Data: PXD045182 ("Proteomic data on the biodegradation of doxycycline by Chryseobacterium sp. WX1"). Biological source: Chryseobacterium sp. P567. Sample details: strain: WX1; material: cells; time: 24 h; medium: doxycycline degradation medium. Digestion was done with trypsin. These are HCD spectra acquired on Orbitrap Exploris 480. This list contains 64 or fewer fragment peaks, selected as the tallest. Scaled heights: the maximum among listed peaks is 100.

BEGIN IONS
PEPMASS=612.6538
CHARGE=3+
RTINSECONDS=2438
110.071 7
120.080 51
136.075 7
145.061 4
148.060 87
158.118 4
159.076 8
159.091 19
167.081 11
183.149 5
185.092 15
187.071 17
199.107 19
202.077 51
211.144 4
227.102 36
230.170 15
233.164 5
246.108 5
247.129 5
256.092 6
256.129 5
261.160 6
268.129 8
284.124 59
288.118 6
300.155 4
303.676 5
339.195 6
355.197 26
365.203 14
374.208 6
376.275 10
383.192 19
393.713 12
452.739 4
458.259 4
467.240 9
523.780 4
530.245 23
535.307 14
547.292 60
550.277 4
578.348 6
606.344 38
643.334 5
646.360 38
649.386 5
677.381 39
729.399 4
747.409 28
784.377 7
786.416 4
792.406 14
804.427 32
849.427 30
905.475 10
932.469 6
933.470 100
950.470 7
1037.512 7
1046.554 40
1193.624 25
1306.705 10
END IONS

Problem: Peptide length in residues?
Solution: 15 residues.

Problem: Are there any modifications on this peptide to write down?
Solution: Yes. Mods: a TMT 6/10/11-plex tag on the N-terminus.

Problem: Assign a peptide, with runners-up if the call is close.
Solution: (+229.16)-TTDVTGEIFLPEGVE
Estimated probability: 0.99

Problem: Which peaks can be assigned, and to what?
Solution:
imm F: 120.080
y1: 148.060
internal-TG: 159.076
internal-LP-CO: 183.149
internal-GE: 187.071
internal-PE-CO: 199.107
internal-LP: 211.144
internal-PE: 227.102
intact tag: 230.170
internal-IF-CO: 233.164
y2: 247.129
internal-IF: 261.160
internal-PEG: 284.124
internal-TGE: 288.118
internal-GEI: 300.155
internal-PEGV: 383.192
y5: 530.245
b3: 547.292
y6: 643.334
b4: 646.360
b5-H2O: 729.399
b5: 747.409
b6-H2O: 786.416
b6: 804.427
a7: 905.475
b7: 933.470
b8: 1046.554
b9: 1193.624
b10: 1306.705

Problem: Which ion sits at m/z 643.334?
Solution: Peak at m/z 643.334, assigned y6: the last 6 residues (LPEGVE), charge 1+.

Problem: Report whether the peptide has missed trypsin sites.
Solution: Missed cleavages: none.

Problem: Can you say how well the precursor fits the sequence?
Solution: From the calculated m/z, 612.6540, an error of -0.4 ppm follows.